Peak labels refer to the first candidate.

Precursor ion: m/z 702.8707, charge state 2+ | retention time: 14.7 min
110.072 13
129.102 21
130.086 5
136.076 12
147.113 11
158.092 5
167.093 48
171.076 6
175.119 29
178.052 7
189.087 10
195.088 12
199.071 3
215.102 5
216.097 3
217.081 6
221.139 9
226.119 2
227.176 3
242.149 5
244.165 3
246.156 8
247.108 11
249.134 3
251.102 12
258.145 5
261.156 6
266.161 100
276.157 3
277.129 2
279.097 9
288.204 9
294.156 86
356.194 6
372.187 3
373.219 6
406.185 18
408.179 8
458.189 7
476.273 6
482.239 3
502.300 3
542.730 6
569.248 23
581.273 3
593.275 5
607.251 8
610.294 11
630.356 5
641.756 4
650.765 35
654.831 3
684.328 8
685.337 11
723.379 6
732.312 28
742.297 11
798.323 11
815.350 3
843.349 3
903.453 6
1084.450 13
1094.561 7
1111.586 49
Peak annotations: 147.113 (y1), 261.156 (y2), 502.300 (y4), 630.356 (y5), 1111.586 (y11), 195.088 (b1), 294.156 (b2), 129.102 (y1-H2O), 130.086 (y1-NH3), 372.187 (y3-NH3), 1094.561 (y11-NH3), 167.093 (a1), 266.161 (a2), 242.149 (QI internal), 356.194 (IQN internal), 482.239 (PGGGNV internal), 110.072 (imm H)
Likeliest peptide: (cam)-HVPGGGNVQIQNK (weak); alternatively H(cam)VPGGGNVQIQNK (very weak)
Same sequence; the site is what is uncertain.
Source protein: Microtubule-associated protein 4 (MAP4, P27816); Position in protein: 1016-1028; Protein's organism: Homo sapiens; Observed mass: 1403.727 Da

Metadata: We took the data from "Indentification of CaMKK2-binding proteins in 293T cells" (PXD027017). Organism: Homo sapiens. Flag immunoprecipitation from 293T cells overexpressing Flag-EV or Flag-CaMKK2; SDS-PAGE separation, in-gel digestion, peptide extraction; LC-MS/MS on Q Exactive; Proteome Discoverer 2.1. Sample details: strain: HEK293T; material: cells; genotype: overexpression of Flag-CaMKK2; treatment: pull-down with bait Flag-CaMKK2; extract: anti-Flag immunoprecipitate. Digestion enzyme: trypsin. Spectra from Q Exactive, fragmentation method HCD.